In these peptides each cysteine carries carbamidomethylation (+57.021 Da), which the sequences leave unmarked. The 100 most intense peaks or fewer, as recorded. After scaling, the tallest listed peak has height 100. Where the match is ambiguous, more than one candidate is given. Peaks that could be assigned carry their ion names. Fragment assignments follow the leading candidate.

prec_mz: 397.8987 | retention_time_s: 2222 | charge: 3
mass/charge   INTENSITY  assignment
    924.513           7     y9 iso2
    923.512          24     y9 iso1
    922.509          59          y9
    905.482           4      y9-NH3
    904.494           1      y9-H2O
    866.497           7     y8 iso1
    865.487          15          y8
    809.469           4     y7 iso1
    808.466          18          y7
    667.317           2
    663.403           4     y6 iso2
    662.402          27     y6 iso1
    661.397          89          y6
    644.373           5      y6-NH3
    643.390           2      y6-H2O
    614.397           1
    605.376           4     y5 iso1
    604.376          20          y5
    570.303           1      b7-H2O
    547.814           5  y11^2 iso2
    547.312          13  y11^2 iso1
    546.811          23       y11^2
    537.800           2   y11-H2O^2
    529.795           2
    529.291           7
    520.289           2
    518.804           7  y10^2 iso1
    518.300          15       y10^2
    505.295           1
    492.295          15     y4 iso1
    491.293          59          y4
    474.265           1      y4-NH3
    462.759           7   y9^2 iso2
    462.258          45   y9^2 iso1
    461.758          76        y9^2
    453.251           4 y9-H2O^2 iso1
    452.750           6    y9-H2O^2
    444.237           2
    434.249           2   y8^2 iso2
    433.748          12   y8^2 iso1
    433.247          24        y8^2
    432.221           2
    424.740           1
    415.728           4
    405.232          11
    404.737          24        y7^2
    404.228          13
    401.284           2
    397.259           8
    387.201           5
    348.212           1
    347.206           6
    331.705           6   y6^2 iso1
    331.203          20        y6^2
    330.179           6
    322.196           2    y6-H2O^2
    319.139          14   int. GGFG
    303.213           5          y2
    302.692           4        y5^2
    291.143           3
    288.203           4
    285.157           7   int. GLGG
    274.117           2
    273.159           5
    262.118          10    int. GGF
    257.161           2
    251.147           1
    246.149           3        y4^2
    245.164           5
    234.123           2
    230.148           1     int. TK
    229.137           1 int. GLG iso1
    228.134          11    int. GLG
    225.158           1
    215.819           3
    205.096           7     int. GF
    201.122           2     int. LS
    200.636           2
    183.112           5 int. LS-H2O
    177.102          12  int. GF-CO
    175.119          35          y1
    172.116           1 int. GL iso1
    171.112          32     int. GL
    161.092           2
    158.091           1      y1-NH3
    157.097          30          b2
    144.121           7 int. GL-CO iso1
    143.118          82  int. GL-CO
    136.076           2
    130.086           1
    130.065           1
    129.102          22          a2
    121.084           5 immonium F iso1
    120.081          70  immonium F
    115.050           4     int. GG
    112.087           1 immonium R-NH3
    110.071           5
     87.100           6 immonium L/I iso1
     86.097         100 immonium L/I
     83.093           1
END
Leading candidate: VGLGGFGLSTKR - 0.99
Mods: none
Calculated monoisotopic mass: 1190.6772 Da
Precursor mass error: -2.4 ppm
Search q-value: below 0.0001
Protein match: Acetyltransferase (FRAAL1247, Q0RRB2)
Location: 53-64
Species: Frankia alni

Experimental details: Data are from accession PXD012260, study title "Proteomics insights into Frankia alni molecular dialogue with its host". Organism of origin: Frankia alni ACN14a. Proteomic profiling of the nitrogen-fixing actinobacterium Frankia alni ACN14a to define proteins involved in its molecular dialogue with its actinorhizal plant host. Recorded for this sample: strain: ACN14a. The enzyme used for digestion was trypsin. Mass spectrometer: Q Exactive.